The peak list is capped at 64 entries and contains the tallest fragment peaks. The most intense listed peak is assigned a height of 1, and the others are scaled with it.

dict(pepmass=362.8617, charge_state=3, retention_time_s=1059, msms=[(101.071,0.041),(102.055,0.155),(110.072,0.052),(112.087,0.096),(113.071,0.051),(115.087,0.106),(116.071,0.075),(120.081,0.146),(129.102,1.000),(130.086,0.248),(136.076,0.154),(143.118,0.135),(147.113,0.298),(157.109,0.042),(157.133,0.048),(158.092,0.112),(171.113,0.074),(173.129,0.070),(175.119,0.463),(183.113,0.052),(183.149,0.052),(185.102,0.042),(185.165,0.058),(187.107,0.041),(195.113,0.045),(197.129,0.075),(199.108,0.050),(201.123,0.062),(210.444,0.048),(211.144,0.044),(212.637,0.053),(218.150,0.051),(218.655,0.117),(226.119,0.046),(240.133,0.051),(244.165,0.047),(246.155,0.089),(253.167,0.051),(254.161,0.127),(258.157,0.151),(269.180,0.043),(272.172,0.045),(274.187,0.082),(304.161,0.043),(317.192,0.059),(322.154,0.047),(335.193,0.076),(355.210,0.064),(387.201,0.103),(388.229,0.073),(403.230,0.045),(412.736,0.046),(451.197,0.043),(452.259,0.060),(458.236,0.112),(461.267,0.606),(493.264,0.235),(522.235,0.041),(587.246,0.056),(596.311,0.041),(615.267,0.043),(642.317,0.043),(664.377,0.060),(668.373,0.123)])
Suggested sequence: TPRPLAEM[Oxidation]R
Probability: 99%
Lower-ranked matches: none close
Chemical formula: C45H79N15O14S | Calculated mass: 1085.5652 Da | Precursor mass error: -1.7 ppm | Matched intensity: 37% | Cleavages seen: 8 of 8 | Stretches of unproven order: none
What each peak is: immonium E (102.055), immonium R-NH3 (112.087), y1-H2O (157.109), y1-NH3 (158.092), a2 (171.113), y1 (175.119), b2 (199.108), y2-CH4SO (258.157), y2 (322.154), b3 (355.210), y3-CH4SO (387.201), y3 (451.197), b4 (452.259), y4-CH4SO (458.236), y8-CH4SO++ (461.267), y8++ (493.264), y4 (522.235), y6-CH4SO (668.373)

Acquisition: The protease here was trypsin. Instrument for these spectra: Q Exactive HF.